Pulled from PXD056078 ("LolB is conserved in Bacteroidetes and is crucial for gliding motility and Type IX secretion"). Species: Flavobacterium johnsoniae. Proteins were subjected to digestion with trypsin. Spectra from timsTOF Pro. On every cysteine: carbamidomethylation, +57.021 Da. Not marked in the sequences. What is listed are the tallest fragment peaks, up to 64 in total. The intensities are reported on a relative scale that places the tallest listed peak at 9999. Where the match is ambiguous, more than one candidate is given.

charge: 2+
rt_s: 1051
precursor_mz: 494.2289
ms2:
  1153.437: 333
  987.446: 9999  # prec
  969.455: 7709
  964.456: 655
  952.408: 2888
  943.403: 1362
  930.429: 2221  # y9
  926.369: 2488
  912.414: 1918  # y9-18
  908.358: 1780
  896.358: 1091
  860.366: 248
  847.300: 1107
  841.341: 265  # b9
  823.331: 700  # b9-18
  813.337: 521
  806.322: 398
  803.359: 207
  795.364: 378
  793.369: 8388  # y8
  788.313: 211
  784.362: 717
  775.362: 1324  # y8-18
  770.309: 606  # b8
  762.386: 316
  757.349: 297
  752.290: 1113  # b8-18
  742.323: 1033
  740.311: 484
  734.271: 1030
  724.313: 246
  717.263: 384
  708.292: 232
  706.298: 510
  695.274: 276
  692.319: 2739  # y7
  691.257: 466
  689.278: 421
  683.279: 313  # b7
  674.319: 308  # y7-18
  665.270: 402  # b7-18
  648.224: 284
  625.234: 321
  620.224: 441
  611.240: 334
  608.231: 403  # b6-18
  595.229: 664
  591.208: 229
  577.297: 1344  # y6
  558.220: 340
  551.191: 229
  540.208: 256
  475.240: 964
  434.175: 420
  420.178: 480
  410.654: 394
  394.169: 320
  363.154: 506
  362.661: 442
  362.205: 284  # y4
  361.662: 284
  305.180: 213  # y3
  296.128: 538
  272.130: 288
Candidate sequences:
1. GHTDNTGSAK: near certain, 99%
PTMs: none | Formula: C38H62N14O17 | Calculated monoisotopic mass: 986.4417 Da | Precursor error: +1.5 ppm | Matched intensity: 48% | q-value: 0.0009 | From protein: Thrombospondin type 3 repeat-containing protein (SAMN05444388_109118, A0A1M5S404) | Species: Flavobacterium johnsoniae | Precursor neutral mass: 986.443 Da | Order not shown by the fragments: N5-T6